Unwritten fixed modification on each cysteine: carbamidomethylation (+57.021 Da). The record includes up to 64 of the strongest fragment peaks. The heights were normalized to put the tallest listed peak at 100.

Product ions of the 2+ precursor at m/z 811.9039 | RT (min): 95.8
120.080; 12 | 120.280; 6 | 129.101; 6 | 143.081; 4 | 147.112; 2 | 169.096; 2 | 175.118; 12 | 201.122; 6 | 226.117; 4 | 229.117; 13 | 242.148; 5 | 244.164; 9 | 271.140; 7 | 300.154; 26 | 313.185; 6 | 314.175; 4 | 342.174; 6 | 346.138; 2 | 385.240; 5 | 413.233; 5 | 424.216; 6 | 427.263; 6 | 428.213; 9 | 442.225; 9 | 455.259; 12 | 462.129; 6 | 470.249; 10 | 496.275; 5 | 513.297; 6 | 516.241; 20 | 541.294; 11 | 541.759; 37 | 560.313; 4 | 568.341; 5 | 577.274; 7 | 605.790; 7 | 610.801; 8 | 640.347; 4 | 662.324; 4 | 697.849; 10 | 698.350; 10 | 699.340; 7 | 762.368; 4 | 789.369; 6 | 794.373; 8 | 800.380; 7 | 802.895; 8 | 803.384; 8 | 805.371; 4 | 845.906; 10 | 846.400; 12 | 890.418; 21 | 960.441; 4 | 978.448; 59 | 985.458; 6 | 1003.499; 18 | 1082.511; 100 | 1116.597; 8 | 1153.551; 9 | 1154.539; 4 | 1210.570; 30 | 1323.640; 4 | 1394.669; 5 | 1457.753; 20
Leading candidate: VEALGAPGQCGIGHTR
Assignment confidence: 99%
Other possibilities: nothing close
Modified residues: only the fixed ones
Formula: C67H111N23O22S
Error: -3.8 ppm
Bonds covered: 12 of 15
Precursor neutral mass: 1621.793 Da
Assigned peaks: AP internal 169.096, y1 175.118, a2 201.122, GAP internal 226.117, b2 229.117, ALG internal 242.148, b3 300.154, ALGA internal 313.185, a4 385.240, b4 413.233, y4 470.249, a6 513.297, b6 541.294, y10++ 541.759, y11++ 577.274, y12++ 605.790, y6 640.347, y13++ 662.324, y14++ 697.849, y14++ 13C 698.350, y15++ 762.368, y7 800.380, p-H2O++ 802.895, p-NH3++ 803.384, y9 985.458, y10 1082.511, b12 1153.551, b13 1210.570, y13 1323.640, y14 1394.669

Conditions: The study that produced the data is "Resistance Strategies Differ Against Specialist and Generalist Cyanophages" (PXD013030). Conditions of this sample: organism: Synechococcus; treatment: cyanophage infection. Protein digestion was performed with trypsin. The mass spectrometer used was Q Exactive, with HCD as the fragmentation method.